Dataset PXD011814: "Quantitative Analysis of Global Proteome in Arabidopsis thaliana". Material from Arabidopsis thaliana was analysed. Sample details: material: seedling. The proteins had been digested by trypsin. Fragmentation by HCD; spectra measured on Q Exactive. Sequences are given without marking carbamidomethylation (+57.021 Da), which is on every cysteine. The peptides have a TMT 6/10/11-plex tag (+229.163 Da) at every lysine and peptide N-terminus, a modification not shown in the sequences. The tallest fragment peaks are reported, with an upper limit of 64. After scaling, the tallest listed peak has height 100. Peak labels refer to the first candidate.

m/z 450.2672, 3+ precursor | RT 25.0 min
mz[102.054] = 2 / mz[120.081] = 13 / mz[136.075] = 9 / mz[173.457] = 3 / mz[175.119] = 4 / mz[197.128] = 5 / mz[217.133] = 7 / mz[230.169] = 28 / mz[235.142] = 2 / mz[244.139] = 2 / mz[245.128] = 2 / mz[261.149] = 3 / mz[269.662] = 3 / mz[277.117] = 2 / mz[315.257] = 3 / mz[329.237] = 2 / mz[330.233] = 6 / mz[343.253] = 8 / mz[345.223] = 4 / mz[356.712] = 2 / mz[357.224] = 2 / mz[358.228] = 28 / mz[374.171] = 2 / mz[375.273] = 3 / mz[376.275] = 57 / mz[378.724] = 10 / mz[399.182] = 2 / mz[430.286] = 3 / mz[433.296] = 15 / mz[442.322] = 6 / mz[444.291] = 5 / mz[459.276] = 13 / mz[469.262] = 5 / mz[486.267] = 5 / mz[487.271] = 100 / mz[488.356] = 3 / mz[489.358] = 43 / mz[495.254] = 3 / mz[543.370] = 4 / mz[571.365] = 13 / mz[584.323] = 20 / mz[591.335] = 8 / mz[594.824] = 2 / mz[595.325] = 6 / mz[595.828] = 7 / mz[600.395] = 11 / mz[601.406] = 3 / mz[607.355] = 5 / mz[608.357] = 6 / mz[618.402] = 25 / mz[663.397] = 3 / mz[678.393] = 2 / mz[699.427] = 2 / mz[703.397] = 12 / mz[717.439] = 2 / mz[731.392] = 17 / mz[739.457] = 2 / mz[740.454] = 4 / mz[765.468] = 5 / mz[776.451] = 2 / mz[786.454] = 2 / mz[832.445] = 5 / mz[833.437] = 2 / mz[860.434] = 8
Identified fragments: immonium E at 102.054 | immonium F at 120.081 | internal PF-CO at 217.133 | whole tag at 230.169 | internal PF at 245.128 | internal FE at 277.117 | a1 at 330.233 | b1 at 358.228 | internal EPF at 374.171 | y1 at 376.275 | a2 at 459.276 | b2-H2O at 469.262 | b2 at 487.271 | y2 at 489.358 | b3 at 584.323 | y3-H2O at 600.395 | y3 at 618.402 | a4 at 703.397 | b4 at 731.392 | y4 at 765.468 | b5 at 860.434
Interpretation: QEPFELK
Confidence: confident
Elemental formula: C57[13C]8H103N11[15N]2O17
Theoretical neutral mass: 1347.7804 Da
Mass error: -0.5 ppm
Intensity explained: 69%
Bonds covered: 6 of 6
Observed mass: 1347.780 Da
Residues whose order the peaks leave open: none
Likely co-fragmented peptide: LVEPAYVAVR, charge 3, m/z 449.27; its peaks: y1 at 175.119 | y3 at 345.223 | b2 at 442.322 | y4 at 444.291 | b3 at 571.365 | y5 at 607.355 | y6 at 678.393 | b5 at 739.457